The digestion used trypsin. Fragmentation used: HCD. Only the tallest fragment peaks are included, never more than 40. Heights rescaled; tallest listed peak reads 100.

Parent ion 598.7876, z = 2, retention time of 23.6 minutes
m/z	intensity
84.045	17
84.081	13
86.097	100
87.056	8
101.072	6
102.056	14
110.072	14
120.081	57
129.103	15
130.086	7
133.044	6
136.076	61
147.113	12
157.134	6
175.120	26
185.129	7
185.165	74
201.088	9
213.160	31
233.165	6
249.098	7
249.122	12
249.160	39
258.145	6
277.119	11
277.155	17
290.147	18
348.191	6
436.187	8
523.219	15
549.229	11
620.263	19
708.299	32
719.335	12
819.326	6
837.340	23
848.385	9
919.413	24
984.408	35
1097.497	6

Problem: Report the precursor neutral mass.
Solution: Result 1195.561 Da; calc: (m/z − 1.00728) × 2.

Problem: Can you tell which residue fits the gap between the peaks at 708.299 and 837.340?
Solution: The observed gap, 129.041, agrees with the residue mass of glutamate (E), 129.043.

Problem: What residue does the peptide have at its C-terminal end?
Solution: K, that is, lysine.

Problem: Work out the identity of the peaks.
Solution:
m/z 147.113: y1
m/z 436.187: y3
m/z 523.219: y4
m/z 708.299: y6
m/z 837.340: y7
m/z 984.408: y8
m/z 1097.497: y9
m/z 213.160: b2
m/z 129.103: y1-H2O
m/z 130.086: y1-NH3
m/z 258.145: y2-H2O
m/z 819.326: y7-H2O
m/z 185.165: a2
m/z 249.122: int. FE-CO
m/z 277.119: int. FE
m/z 84.045: imm. E-H2O
m/z 84.081: imm. K-NH3
m/z 86.097: imm. L/I
m/z 101.072: imm. Q
m/z 102.056: imm. E
m/z 120.081: imm. F
m/z 133.044: imm. C(cam)

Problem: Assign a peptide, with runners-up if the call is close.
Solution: VLFEGQSC[Carbamidomethyl]EK (confident)
Looks chimeric with: YLAEVASGDDR, charge 2, m/z 598.28; its peaks: y1 175.120, b2 277.155, y2 290.147, b3 348.191, y5 549.229, y6 620.263, y7 719.335, y9 919.413